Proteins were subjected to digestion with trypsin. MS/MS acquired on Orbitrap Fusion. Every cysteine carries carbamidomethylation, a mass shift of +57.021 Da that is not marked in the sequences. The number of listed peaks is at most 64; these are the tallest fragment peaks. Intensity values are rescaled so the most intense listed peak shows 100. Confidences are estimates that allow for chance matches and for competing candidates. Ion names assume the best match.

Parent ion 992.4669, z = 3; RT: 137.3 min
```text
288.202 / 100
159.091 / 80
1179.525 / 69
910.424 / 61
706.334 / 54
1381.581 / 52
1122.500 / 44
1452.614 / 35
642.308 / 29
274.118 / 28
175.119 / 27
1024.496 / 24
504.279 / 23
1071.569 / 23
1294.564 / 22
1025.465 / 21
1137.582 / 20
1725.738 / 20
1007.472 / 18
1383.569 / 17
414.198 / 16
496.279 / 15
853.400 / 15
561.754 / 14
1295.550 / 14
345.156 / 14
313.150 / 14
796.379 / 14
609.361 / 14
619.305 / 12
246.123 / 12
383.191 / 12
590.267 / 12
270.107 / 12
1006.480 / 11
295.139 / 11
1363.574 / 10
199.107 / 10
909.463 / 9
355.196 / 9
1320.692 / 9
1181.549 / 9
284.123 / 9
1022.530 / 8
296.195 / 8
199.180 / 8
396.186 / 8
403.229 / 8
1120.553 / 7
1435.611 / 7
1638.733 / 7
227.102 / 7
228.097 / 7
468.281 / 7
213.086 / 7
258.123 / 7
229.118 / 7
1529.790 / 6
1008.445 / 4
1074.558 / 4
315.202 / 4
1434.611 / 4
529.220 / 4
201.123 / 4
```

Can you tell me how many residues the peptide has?
Residues: 28.

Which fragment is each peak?
y1 +R 175.119; y2 +L 288.202; y3 +D 403.229; y4 +T 504.279; y5 +D 619.305; y6 +S 706.334; y7 +F 853.400; y8 +G 910.424; y9 +D 1025.465; y10 +P 1122.500; y10^2 561.754; y11 +G 1179.525; y11^2 590.267; y12 +D 1294.564; y13 +S 1381.581; y14 +A 1452.614; y16 +SW 1725.738; b2 +ID 229.118; b6 642.308; b10 1024.496; b11 +L 1137.582; y6-NH3^2 345.156; y13-H2O 1363.574; y14-H2O 1434.611; y14-NH3 1435.611; b10-H2O 1006.480; b10-NH3 1007.472; b11-NH3 1120.553; a2 201.123; int(PT) 199.107; int(DP) 213.086; int(PE) 227.102; int(SW-CO) 246.123; int(WA) 258.123; int(DGP) 270.107; int(SW) 274.118; int(PEG) 284.123; int(PTN-H2O) 295.139; int(PTN) 313.150; int(PEGV) 383.191; int(PTNT) 414.198; int(PEGVL) 496.279; int(PEGVLI) 609.361; imm. W 159.091

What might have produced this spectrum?
#1 IDPTNTPEGVLISWASDGPDGFSDTDLR (confidence 0.99)

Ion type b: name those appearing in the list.
b2, b6, b10 and b11.

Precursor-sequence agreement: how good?
Calculated m/z: 992.4684; error: -1.5 ppm.

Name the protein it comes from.
Adenylate/guanylate cyclase (SPO0688, Q5LVL2, Ruegeria pomeroyi), residues 151 to 178.